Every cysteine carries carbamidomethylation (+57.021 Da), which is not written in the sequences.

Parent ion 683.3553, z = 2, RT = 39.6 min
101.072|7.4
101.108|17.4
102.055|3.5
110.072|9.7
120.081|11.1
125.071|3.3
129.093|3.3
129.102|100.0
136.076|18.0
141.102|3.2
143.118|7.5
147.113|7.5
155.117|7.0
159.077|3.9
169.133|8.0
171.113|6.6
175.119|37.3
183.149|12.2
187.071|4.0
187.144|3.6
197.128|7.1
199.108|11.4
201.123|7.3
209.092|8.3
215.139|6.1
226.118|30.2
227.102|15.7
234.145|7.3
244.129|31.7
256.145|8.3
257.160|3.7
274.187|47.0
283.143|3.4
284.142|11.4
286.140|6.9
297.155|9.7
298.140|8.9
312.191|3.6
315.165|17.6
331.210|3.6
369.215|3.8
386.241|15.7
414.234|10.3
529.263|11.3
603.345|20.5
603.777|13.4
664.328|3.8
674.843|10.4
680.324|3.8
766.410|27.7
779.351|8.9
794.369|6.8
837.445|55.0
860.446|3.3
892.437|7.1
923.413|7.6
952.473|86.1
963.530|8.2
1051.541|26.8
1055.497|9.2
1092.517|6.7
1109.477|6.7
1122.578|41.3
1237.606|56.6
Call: KDAVDAYSLEVR - near certain, 99%
PTMs: none; Error: +1.8 ppm; Explained intensity: 66%; Bonds covered: 9 of 11; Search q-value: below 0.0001; Protein: arsenite-transporting ATPase (MXAN_4294, Q1D4F4); Order taken from the database: S8-E10
Assignments:
101.072|7.4 = ?
101.108|17.4 = a1
102.055|3.5 = immonium E
110.072|9.7 = ?
120.081|11.1 = ?
125.071|3.3 = ?
129.093|3.3 = ?
129.102|100.0 = ?
136.076|18.0 = immonium Y
141.102|3.2 = ?
143.118|7.5 = int AV-28
147.113|7.5 = ?
155.117|7.0 = ?
159.077|3.9 = int DA-28
169.133|8.0 = ?
171.113|6.6 = int AV
175.119|37.3 = y1
183.149|12.2 = ?
187.071|4.0 = int DA
187.144|3.6 = ?
197.128|7.1 = ?
199.108|11.4 = ?
201.123|7.3 = int SL
209.092|8.3 = ?
215.139|6.1 = ?
226.118|30.2 = b2-18
227.102|15.7 = b2-17
234.145|7.3 = ?
244.129|31.7 = b2
256.145|8.3 = ?
257.160|3.7 = y2-17
274.187|47.0 = y2
283.143|3.4 = ?
284.142|11.4 = ?
286.140|6.9 = int DAV
297.155|9.7 = b3-18
298.140|8.9 = b3-17
312.191|3.6 = ?
315.165|17.6 = b3
331.210|3.6 = ?
369.215|3.8 = ?
386.241|15.7 = a4
414.234|10.3 = b4
529.263|11.3 = b5
603.345|20.5 = y5
603.777|13.4 = ?
664.328|3.8 = ?
674.843|10.4 = precursor-17^2
680.324|3.8 = ?
766.410|27.7 = y6
779.351|8.9 = ?
794.369|6.8 = ?
837.445|55.0 = y7
860.446|3.3 = ?
892.437|7.1 = ?
923.413|7.6 = ?
952.473|86.1 = y8
963.530|8.2 = ?
1051.541|26.8 = y9
1055.497|9.2 = ?
1092.517|6.7 = b10
1109.477|6.7 = ?
1122.578|41.3 = y10
1237.606|56.6 = y11

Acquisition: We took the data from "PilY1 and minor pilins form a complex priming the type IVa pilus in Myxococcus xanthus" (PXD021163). The sample is from Myxococcus xanthus DK 1622. Experimental condition: strain: DK1622 derivative. The protease here was trypsin. Mass spectrometer used: Q Exactive.